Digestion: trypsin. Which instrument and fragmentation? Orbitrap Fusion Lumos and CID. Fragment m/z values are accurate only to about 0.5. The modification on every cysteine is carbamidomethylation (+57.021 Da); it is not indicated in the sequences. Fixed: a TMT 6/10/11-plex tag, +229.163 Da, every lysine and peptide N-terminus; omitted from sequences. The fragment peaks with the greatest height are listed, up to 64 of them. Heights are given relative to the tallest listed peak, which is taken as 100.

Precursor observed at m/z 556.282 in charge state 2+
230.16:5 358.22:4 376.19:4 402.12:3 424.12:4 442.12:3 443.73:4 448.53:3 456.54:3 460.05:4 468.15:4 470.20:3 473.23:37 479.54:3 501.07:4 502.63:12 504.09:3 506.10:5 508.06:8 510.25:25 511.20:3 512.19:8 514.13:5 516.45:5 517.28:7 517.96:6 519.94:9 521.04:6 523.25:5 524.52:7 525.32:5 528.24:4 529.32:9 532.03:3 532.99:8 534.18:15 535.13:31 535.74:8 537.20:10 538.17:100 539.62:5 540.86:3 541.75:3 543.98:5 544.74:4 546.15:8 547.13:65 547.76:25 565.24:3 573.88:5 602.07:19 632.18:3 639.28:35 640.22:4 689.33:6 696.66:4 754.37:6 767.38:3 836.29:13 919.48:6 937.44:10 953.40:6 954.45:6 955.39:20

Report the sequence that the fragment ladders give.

The precursor, m/z 556.282 with charge state 2+, has neutral mass 1110.549 Da.

The y series goes from the C-terminus, and its starting value is water plus a proton (19.018):
y(n) 510.25: +491.23 = a stretch that the mass alone does not identify
y(n) 639.28: +129.03 = E
y(n) 754.37: +115.09 = D
Delta (MH+ - last y): 357.19 = Q with the terminal +229.16

From the N-terminus, the b series, with one proton (1.007) as its origin:
b1 358.22: +357.21 = Q with the terminal +229.16
b2 473.23: +115.01 = D
b4 689.33: +216.10 = a gap, perhaps D + T, or E + S
b5 836.29: +146.96 = F
b6 937.44: +101.15 = T
Beyond the last b ion, up to the whole peptide (MH+, less water): 156.11 = R

Joining the ladders at b 689.33 and y 510.25: 87.02 = S

The peptide QDESFTR is the match, with a theoretical mass of 1110.551 Da.

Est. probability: 99%
Fragment annotation: 510.25 -> y4 | 639.28 -> y5 | 754.37 -> y6 | 358.22 -> b1 | 473.23 -> b2 | 689.33 -> b4 | 836.29 -> b5 | 937.44 -> b6 | 919.48 -> b6-H2O | 547.13 -> precursor-H2O²⁺ | 511.20 -> y4 isotope | 640.22 -> y5 isotope